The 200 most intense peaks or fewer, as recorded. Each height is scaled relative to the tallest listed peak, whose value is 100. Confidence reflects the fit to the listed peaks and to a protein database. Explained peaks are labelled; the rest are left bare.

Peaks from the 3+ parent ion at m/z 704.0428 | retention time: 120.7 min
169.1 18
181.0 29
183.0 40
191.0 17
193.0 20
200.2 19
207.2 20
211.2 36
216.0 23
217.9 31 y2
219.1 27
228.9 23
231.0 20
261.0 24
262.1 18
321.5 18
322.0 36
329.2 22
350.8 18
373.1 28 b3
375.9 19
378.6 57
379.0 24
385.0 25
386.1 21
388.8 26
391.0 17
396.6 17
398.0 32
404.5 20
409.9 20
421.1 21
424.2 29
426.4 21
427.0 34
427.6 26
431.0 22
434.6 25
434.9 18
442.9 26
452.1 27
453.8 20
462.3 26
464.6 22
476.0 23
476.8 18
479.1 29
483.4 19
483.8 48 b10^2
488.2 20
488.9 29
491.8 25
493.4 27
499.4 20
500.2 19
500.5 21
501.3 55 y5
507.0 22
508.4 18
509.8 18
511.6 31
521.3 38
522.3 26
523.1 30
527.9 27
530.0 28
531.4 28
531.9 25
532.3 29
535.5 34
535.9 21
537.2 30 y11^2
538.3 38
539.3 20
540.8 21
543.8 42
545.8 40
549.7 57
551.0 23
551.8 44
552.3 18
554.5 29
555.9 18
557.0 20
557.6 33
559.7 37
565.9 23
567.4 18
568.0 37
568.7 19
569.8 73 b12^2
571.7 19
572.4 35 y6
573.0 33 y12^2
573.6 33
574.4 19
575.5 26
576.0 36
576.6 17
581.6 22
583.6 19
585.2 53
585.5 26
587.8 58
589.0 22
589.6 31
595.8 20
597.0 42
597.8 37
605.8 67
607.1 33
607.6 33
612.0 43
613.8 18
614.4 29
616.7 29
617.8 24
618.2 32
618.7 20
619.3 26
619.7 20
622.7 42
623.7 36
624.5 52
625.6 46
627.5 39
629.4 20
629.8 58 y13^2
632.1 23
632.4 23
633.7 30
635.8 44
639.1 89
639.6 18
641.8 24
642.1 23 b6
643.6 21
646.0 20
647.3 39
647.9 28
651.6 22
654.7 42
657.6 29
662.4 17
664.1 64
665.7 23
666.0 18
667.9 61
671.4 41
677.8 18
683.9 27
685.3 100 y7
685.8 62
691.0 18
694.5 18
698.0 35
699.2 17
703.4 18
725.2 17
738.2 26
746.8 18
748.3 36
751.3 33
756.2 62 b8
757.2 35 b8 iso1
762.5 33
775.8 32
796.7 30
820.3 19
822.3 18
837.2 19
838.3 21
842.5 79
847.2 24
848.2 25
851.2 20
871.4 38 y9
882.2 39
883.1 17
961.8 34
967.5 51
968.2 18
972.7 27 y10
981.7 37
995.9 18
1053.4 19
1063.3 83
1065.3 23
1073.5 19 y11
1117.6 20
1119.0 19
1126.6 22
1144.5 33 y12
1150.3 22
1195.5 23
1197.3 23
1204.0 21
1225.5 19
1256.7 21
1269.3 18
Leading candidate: RSEPGDGGPIATTADLAALVAK
Conf.: confident, 99%
Other possibilities: none close
PTMs: none; Theoretical neutral mass: 2109.1066 Da; Matched intensity: 12%; Bonds covered: 12 of 21; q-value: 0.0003; Species: Cupriavidus necator; Observed mass: 2109.107 Da; Residues whose order the peaks leave open: R1-E3, P4-D6, A14-D15, A18-V20, A21-K22

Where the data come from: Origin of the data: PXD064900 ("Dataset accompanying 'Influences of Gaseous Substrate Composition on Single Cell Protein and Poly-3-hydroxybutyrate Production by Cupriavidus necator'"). Taxonomy: Cupriavidus necator H16. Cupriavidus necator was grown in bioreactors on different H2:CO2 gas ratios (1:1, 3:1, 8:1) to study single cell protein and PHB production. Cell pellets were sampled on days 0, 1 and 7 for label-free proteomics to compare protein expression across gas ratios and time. Sample conditions: strain: H16 (ATCC 17699); material: cell pellet; medium: defined minimal medium DSM 55 modified. Proteolytic enzyme: trypsin. Instrument | Orbitrap Fusion Lumos. Fragments were measured at unit resolution, so match them within 0.5 m/z.